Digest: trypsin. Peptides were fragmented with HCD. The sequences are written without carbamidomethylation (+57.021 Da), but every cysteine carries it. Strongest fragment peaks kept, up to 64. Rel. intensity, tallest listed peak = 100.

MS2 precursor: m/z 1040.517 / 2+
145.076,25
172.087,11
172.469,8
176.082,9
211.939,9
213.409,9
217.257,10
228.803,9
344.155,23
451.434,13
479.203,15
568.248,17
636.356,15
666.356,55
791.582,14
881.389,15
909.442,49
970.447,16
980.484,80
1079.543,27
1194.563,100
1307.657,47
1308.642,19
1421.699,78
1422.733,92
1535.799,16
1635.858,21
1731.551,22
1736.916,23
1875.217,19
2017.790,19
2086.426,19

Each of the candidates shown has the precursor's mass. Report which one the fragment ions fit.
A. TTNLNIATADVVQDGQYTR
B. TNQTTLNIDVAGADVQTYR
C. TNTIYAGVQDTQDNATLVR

Answer B: TNQTTLNIDVAGADVQTYR.

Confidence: 0.99
Annotated peaks:
666.356 → y5
909.442 → y8
980.484 → y9
1079.543 → y10
1194.563 → y11
1307.657 → y12
1421.699 → y13
1635.858 → y15
344.155 → b3